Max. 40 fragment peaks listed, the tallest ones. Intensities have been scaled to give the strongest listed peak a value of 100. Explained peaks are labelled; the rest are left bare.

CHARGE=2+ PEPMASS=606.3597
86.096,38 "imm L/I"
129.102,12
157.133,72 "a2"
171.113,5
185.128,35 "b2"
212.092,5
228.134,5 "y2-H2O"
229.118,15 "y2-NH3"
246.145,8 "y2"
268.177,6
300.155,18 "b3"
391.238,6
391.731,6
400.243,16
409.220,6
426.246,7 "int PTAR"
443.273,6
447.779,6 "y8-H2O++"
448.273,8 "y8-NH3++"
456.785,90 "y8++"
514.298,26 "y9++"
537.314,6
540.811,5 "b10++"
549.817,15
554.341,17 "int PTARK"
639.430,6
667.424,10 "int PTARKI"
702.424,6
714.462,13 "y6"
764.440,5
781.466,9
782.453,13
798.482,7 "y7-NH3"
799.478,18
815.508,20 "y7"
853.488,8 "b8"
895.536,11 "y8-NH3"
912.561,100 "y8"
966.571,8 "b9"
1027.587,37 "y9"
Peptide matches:
* ALDPTARKINL: almost certain
Modified residues: none | Molecular formula: C53H94N16O16 | Backbone bonds with an ion: 7 of 10 | Observed mass: 1210.705 Da

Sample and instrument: Biological source: Homo sapiens. Sample details: run type: fraction series; strain: SK-N-MC expressing HLA-A*02:01; material: cells; health: Ewing sarcoma; treatment: interferon gamma; dose: 100 IU/mL; time: 24 h; extract: HLA class I peptides (bb7.2 immunoprecipitation); fraction: 8. The experiment did not involve protease digestion of the sample. Precursors were fragmented using HCD; instrument: Orbitrap Fusion.